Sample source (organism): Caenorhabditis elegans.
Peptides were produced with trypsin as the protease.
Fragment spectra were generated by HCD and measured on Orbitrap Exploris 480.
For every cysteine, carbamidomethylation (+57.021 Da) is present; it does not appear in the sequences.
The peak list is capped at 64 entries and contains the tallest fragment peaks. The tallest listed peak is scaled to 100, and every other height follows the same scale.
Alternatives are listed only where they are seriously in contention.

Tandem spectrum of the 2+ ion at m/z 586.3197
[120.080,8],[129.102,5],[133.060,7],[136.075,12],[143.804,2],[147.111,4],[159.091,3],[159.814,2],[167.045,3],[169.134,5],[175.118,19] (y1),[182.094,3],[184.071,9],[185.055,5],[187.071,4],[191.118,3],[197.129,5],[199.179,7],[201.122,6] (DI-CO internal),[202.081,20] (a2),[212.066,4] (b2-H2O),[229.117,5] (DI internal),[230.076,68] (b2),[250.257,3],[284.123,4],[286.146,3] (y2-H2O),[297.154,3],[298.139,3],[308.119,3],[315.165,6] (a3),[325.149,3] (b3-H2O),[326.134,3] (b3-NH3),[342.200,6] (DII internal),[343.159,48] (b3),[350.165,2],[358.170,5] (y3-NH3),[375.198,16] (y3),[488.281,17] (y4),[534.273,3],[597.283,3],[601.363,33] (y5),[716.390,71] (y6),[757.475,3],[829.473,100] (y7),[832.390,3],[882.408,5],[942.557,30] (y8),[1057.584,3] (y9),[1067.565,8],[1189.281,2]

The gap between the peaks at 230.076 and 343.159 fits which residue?
The gap is 113.083, which matches leucine or isoleucine (L/I), residue mass 113.084.

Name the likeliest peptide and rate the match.
NDIIDLIAER (confidence 99%)

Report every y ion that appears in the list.
y1, y3, y4, y5, y6, y7, y8 and y9.

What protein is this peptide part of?
Yeast SEC homolog (sec-24.2, Q23368), residues 249 to 258.

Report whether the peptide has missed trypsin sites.
None.